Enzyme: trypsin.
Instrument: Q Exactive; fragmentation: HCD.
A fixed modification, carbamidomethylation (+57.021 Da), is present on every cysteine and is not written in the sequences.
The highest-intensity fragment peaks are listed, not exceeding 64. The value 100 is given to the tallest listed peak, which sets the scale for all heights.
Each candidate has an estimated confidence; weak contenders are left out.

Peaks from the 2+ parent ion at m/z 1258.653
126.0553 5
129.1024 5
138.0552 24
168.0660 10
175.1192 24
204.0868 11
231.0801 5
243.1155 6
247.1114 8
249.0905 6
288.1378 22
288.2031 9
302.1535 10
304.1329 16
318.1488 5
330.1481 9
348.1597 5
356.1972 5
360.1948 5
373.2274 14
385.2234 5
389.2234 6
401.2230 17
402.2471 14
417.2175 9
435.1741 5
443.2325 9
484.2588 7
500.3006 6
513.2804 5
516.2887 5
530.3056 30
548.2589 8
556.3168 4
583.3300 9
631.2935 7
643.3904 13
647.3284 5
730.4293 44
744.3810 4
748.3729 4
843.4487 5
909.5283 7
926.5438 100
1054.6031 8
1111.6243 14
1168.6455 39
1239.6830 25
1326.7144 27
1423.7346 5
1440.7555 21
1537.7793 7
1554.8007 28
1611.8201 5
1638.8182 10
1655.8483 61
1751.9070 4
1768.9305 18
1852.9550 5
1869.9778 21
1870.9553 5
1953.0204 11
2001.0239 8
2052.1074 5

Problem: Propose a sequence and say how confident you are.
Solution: {"VGM[Oxidation]IVMTITNNSAGGQPVSIQNIR": "90%", "VGMIVM[Oxidation]TITNNSAGGQPVSIQNIR": "5%"}

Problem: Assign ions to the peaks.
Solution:
* 129.10 = a2
* 175.12 = y1
* 288.20 = y2
* 304.13 = b3
* 318.15 = int GM[Oxidation]I
* 360.19 = int M[Oxidation]IV
* 385.22 = y3-NH3
* 389.22 = a4
* 402.25 = y3
* 417.22 = b4
* 513.28 = y4-NH3
* 516.29 = b5
* 530.31 = y4
* 583.33 = b6-CH4SO
* 643.39 = y5
* 647.33 = b6
* 730.43 = y6
* 748.37 = b7
* 843.45 = b8-H2O
* 926.54 = y8
* 1054.60 = y9
* 1111.62 = y10
* 1168.65 = y11
* 1239.68 = y12
* 1326.71 = y13
* 1423.73 = y14-NH3
* 1440.76 = y14
* 1537.78 = y15-NH3
* 1554.80 = y15
* 1638.82 = y16-NH3
* 1655.85 = y16
* 1751.91 = y17-NH3
* 1768.93 = y17
* 1852.96 = y18-NH3
* 1869.98 = y18
* 2001.02 = y19

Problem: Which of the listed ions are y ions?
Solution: y1, y2, y3, y4, y5, y6, y8, y9, y10, y11, y12, y13, y14, y15, y16, y17, y18 and y19.

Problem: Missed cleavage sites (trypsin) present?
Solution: The peptide contains none.

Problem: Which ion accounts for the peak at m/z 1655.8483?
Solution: For m/z 1655.8483, the assignment is y16: the last 16 residues (TNNSAGGQPVSIQNIR), charge 1+.

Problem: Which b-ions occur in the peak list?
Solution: b3, b4, b5, b6 and b7.